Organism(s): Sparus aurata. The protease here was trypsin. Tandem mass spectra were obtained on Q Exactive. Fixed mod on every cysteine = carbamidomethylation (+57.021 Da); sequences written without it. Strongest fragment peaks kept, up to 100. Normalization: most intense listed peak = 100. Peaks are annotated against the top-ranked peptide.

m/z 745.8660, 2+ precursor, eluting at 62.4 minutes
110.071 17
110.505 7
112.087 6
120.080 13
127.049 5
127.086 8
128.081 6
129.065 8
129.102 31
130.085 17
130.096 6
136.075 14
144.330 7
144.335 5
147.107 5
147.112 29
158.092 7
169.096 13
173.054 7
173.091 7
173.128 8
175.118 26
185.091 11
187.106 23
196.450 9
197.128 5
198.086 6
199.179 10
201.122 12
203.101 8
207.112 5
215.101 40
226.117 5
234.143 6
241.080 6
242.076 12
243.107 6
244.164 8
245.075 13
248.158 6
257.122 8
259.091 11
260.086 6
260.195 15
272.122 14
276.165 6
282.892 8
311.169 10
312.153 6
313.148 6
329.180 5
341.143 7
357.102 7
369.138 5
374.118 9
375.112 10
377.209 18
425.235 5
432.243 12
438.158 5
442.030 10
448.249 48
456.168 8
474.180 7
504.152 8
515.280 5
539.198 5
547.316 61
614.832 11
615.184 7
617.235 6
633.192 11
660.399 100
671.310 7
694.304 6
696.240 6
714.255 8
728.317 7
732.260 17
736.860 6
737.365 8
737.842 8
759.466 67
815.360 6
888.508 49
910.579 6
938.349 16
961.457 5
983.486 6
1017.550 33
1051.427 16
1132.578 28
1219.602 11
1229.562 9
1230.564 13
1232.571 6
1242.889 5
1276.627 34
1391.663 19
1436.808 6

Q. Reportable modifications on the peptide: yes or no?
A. No, none to report.

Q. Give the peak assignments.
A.
| m/z | ion |
|---|---|
| 175.12 | y1 +R |
| 276.17 | y2 +T |
| 377.21 | y3 +T |
| 448.25 | y4 +A |
| 547.32 | y5 +V |
| 660.40 | y6 +I |
| 759.47 | y7 +V |
| 888.51 | y8 +E |
| 1017.55 | y9 +E |
| 1132.58 | y10 +D |
| 1219.60 | y11 +S |
| 1276.63 | y12 +G |
| 1391.66 | y13 +D |
| 215.10 | b2 +VD |
| 272.12 | b3 +G |
| 474.18 | b5 +SD |
| 732.26 | b7 +EE |
| 158.09 | y1-NH3 |
| 341.14 | b4-H2O |
| 456.17 | b5-H2O |
| 714.26 | b7-H2O |
| 187.11 | a2 |
| 736.86 | precursor-H2O^2 |
| 173.05 | int(DG) |
| 173.09 | int(AT) |
| 185.09 | int(TT-H2O) |
| 203.10 | int(TT) |
| 241.08 | int(EE-H2O) |
| 242.08 | int(DGS-H2O) |
| 245.08 | int(DE) |
| 259.09 | int(EE) |
| 260.09 | int(DGS) |
| 374.12 | int(DEE) |
| 375.11 | int(DGSD) |
| 112.09 | R-NH3 immonium |
| 737.37 | precursor-H2O^2 isotope |

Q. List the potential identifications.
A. VDGSDEEVIVATTR
Probability correct: 90%